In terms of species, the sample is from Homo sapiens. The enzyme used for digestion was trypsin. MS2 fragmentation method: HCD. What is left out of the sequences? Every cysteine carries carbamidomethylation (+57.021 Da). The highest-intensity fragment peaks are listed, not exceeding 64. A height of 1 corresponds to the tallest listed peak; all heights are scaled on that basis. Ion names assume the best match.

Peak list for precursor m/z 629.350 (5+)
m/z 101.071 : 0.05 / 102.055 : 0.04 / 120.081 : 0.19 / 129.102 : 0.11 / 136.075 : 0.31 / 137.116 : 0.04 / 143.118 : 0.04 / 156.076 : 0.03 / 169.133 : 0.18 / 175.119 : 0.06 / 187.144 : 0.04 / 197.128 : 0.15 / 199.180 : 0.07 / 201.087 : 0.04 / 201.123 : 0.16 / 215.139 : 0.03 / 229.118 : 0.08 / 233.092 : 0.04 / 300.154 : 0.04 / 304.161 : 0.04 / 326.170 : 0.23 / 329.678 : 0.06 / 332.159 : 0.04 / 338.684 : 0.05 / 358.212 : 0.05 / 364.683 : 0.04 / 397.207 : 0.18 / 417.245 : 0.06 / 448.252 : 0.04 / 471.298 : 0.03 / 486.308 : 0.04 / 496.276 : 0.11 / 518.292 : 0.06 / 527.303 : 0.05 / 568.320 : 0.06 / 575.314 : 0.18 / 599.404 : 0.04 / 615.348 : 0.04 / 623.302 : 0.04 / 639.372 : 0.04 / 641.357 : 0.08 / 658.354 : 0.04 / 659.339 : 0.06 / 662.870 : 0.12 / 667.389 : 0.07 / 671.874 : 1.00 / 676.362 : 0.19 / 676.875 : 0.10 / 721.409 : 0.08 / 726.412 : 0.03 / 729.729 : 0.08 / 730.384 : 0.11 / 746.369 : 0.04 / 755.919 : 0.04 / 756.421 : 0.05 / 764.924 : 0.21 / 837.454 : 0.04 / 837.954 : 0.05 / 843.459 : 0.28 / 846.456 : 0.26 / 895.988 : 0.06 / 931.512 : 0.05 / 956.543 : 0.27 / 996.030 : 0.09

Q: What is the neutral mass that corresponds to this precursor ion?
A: A neutral mass of 3141.714 Da follows from (m/z − 1.00728) × 5.

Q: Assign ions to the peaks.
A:
175.119	y1+ +R
304.161	y2+ +E
417.245	y3+ +L
518.292	y4+ +T
575.314	y5+ +G
676.362	y6+ +T
338.684	y6++
671.874	y13++
448.252	y13+++
721.409	y14++ +V
764.924	y15++ +S
846.456	y16++ +Y
895.988	y17++ +V
931.512	y18++ +A
996.030	y19++ +E
729.729	y21+++ +PV
229.118	b2+ +DL
843.459	b7+
956.543	b8+ +L
527.303	b9++ +P
641.357	b11++ +VE
676.875	b12++ +A
726.412	b13++ +V
658.354	y6-H2O+
659.339	y6-NH3+
329.678	y6-H2O++
662.870	y13-H2O++
755.919	y15-H2O++
837.454	y16-H2O++
568.320	b10-NH3++
201.123	a2+
169.133	internal PV-CO
187.144	internal TL-CO
197.128	internal PV
201.087	internal EA
215.139	internal TL
300.154	internal VEA
326.170	internal PVE
358.212	internal PFL
397.207	internal PVEA
471.298	internal PFLL
486.308	internal KPFL
496.276	internal PVEAV
102.055	imm(E)
120.081	imm(F)
136.075	imm(Y)
756.421	y15-H2O++ isotope
837.954	y16-H2O++ isotope

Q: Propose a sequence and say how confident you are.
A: DLEKPFLLPVEAVYSVPGRGTVVTGTLER
P(correct): 99%

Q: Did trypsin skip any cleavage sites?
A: Uncut after R19; total 1.

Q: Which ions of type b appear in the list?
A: b2, b7, b8, b9, b11, b12 and b13.

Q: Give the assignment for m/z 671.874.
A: The annotation at m/z 671.874 is y13++, which stands for the last 13 residues (PGRGTVVTGTLER), charge 2+.